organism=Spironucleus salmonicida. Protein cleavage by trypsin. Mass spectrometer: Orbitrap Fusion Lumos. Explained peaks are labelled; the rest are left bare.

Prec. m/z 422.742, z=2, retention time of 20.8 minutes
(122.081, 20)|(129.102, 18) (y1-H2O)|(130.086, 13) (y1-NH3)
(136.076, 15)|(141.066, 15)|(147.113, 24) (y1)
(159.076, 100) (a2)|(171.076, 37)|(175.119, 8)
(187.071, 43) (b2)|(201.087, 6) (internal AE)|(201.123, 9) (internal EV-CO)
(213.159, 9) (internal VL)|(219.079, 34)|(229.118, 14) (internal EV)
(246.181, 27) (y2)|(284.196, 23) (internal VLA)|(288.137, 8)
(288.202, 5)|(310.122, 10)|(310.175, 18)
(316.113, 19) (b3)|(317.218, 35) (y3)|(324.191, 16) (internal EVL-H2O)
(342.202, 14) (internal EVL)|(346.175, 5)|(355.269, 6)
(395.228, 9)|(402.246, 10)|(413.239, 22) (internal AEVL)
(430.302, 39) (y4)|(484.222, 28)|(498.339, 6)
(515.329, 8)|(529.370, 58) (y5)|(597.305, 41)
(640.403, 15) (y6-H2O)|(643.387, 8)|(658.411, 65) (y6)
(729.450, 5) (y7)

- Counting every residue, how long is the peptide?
  Peptide length = 8 residues.

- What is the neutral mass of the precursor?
  843.469 Da; that is (m/z − 1.00728) times 2.

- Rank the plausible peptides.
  {"DAEVLAVK": "secure"}

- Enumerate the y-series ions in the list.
  y1, y2, y3, y4, y5, y6 and y7.

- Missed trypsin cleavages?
  Zero missed sites.

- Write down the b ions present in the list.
  b2 and b3.

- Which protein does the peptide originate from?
  Dynein heavy chain (SS50377_14661, V6LX80), residues 3641 to 3648.